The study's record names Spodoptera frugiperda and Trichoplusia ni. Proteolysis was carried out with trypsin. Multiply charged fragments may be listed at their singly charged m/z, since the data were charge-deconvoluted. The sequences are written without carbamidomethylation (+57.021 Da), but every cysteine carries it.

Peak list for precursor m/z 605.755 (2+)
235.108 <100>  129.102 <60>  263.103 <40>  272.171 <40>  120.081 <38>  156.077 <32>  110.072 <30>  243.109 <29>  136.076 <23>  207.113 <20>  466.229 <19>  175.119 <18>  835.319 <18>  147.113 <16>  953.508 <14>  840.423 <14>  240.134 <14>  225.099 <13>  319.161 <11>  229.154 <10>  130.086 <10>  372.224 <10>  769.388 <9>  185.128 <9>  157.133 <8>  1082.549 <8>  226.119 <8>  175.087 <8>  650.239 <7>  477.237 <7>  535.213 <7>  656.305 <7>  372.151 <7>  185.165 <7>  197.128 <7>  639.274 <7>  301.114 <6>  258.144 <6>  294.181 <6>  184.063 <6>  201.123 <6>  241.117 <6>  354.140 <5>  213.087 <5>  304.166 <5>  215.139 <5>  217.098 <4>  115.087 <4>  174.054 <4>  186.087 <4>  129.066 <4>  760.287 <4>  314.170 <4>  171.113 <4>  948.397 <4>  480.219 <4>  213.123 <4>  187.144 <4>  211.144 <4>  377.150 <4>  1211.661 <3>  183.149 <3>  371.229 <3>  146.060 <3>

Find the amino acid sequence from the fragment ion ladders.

Precursor neutral mass is 1209.495 Da (m/z 605.755, charge state 2+).

Start at 19.018 (water plus a proton) and follow the y series from the C-terminus:
y1 156.077: +137.059 = H
y2 243.109: +87.032 = S
y3 372.151: +129.042 = E
y4 535.213: +163.062 = Y
y5 650.239: +115.026 = D
y7 835.319: +185.080 = perhaps A + N, or G + Q (order unknown)
y8 948.397: +113.078 = L/I
From the end of the y ladder to the whole peptide (MH+): 262.11 = perhaps D + F (order unknown)

Sequence with mass gaps: <262.11>L<185.080>DYESH. L is written for L/I.

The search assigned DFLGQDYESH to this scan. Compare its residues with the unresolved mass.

262.11: DF, 262.095 by calculation
185.080: GQ, 185.080 by calculation
Whole peptide: calculated 1209.494 Da, measured 1209.495.

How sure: secure, 99%
Peaks accounted for:
a2	235.108
b2	263.103
F immonium	120.081
y1	156.077
H immonium	110.072
y2	243.109
Y immonium	136.076
y7	835.319
y2-H2O	225.099
y5	650.239
y4	535.213
y3	372.151
GQD internal	301.114
y3-H2O	354.140
GQ internal	186.087
y6-H2O	760.287
LG internal	171.113
y8	948.397